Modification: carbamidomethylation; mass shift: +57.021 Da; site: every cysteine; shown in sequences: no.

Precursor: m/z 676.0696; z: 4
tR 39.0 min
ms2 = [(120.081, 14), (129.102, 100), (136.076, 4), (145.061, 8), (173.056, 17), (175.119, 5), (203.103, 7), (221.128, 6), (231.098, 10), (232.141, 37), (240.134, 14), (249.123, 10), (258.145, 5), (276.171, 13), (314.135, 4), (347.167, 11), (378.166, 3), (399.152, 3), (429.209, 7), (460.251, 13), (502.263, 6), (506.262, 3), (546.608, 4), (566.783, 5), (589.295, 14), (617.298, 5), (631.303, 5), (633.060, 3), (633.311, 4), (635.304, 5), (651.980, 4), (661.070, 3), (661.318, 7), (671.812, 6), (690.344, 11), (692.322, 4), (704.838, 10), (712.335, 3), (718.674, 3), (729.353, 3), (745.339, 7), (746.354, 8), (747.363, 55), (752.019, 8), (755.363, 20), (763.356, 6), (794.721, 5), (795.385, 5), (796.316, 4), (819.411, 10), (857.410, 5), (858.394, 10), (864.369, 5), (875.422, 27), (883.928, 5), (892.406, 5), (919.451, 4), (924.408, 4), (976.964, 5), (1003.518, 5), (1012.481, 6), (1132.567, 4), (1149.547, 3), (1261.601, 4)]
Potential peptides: {"[Carbamyl]-EFKTEADAEKTFEEKQGTEIDGR": "almost certain, 99%"}
Molecular formula: C114H177N31O45; Explained intensity: 71%; Cleavages seen: 21 of 22; Protein match: Nucleolin (NCL, P19338); Residues: 435-457; Protein's organism: Homo sapiens; Measured neutral mass: 2700.249 Da; Residues whose order the peaks leave open: T4-E5
Ions assigned: [(120.081, "immonium F"), (145.061, "a(1)"), (173.056, "b(1)"), (175.119, "y(1)"), (203.103, "internal-TE-CO"), (221.128, "internal-TF-CO"), (231.098, "internal-TE"), (232.141, "y(2)"), (240.134, "internal-EK-H2O"), (249.123, "internal-TF"), (258.145, "internal-EK"), (276.171, "internal-FK"), (347.167, "y(3)"), (378.166, "internal-TFE"), (429.209, "y(8)-H2O++"), (460.251, "y(4)"), (502.263, "y(9)++"), (506.262, "internal-FKTE"), (546.608, "y(14)+++"), (566.783, "y(10)++"), (589.295, "y(5)"), (631.303, "y(11)++"), (633.060, "y(22)++++"), (633.311, "y(22)++++ 13C"), (671.812, "p-NH3++++"), (690.344, "y(6)"), (704.838, "y(12)++"), (729.353, "y(7)-H2O"), (746.354, "y(13)-H2O++"), (747.363, "y(7)"), (752.019, "y(20)+++"), (755.363, "y(13)++"), (794.721, "y(21)+++"), (819.411, "y(14)++"), (857.410, "y(8)-H2O"), (858.394, "y(8)-NH3"), (864.369, "b(7)"), (875.422, "y(8)"), (883.928, "y(15)++"), (919.451, "y(16)++"), (976.964, "y(17)++"), (1003.518, "y(9)"), (1012.481, "y(18)++"), (1132.567, "y(10)"), (1261.601, "y(11)")]

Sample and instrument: Sample species: Homo sapiens. Experimental condition: clinical group: histologically normal; time: adult; material: natural killer cells; extract: basic reversed-phase peptide fractionation; method: basic reversed-phase fractionation, LTQ Orbitrap Elite; fraction: 02. The experiment used HCD for fragmentation.